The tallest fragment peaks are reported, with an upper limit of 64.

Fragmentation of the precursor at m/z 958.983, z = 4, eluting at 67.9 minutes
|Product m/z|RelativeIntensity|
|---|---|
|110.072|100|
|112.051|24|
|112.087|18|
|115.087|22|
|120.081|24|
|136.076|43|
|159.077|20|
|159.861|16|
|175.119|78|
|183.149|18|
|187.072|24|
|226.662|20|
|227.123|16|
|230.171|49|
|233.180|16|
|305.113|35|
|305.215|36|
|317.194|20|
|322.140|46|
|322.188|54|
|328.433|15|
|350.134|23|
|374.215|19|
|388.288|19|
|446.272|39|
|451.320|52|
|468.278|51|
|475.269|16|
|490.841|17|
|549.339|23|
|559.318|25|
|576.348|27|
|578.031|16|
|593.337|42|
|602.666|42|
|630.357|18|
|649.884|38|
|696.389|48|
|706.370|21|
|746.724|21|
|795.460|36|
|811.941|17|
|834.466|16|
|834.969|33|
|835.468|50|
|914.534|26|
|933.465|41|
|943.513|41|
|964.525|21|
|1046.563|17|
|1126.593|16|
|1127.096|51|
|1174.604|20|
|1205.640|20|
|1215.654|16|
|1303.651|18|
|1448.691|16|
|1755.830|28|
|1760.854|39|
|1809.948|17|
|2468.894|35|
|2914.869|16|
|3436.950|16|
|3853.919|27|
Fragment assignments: 110.072 imm(H), 175.119 y1, 835.468 b10(2+)+i, 136.076 imm(Y), 602.666 b11(3+), 933.465 y9, 649.884 b6(2+), 305.215 cleaved tag, 834.969 b10(2+), 576.348 b5(2+), 559.318 y5, 120.081 imm(F), 746.724 b15(3+), 317.194 y3, 1174.604 y11, 1303.651 y12, 630.357 y6, 112.087 imm(R-17), 1448.691 y13-18
Proposed sequence: (tmtpro)-AK(tmtpro)VDEFPLCGHMVSDEYEQLSSEALEAAR [90%]
Formula: C154[13C]14H264N38[15N]4O55S2
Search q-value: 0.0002
Source protein: Large ribosomal subunit protein uL16 (RPL10, P27635)
Position in protein: 41-69
Precursor neutral mass: 3831.903 Da
Order not shown by the fragments: A1-E5, P7-G10, M12-D15, E16-Y17, Q19-L20, S21-E23, L25-E26

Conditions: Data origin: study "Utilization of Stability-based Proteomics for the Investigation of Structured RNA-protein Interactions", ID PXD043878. The origin of the sample is Homo sapiens. Experimental condition: strain: LNCaP; material: nuclear lysate. Digestion: trypsin. Acquisition: HCD on Orbitrap Exploris 480.